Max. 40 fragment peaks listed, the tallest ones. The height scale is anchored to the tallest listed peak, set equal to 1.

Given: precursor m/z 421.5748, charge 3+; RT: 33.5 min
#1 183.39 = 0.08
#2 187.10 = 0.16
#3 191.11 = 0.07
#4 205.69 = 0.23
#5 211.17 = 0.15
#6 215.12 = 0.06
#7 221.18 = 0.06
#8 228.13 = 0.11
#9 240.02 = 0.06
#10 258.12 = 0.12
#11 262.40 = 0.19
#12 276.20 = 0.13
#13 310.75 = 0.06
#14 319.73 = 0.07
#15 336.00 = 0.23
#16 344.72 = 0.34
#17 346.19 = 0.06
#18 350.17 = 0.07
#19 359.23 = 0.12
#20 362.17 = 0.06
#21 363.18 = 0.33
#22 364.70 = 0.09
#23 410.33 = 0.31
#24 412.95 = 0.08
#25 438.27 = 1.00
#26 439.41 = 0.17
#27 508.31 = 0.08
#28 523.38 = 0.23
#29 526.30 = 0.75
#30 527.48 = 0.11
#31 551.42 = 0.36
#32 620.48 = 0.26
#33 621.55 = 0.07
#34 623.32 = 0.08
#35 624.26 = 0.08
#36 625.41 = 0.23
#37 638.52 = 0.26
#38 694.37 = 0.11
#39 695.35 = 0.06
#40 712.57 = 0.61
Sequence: ARPLISVYSEK
Probability: 99%
Alternative assignments: nothing close
PTMs: none | Elemental formula: C57H95N15O17 | Matched intensity: 65% | Source protein: Large ribosomal subunit protein uL4 (Rpl4, Q9D8E6) | Position in protein: 4-14 | Measured neutral mass: 1261.703 Da | Peptide ends: one end was not made by the enzyme | Stretches of unproven order: A1-R2, P3-L4, E10-K11
Identified fragments: b(2)-NH3 (211.17); b(2) (228.13); y(2)-H2O (258.12); y(2) (276.20); b(6)-H2O²⁺ (310.75); b(6)²⁺ (319.73); y(3)-NH3 (346.19); y(3) (363.18); a(4) (410.33); b(4) (438.27); b(4) M+1 (439.41); y(4)-H2O (508.31); y(4) (526.30); y(4) M+1 (527.48); b(5) (551.42); y(5) (625.41); b(6) (638.52); y(6)-H2O (694.37); y(6) (712.57)

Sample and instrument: This one is from Mus musculus. Sample details: material: oncogene-expressing (E1A, HRas G12V) mouse embryonic fibroblasts; genotype: control shRNA (Renilla); medium: DMEM with 10% FBS. The protease used was trypsin. Peptides were fragmented with HCD and the spectra were recorded on Orbitrap Eclipse. The fragment scans are low resolution (about ±0.5 m/z).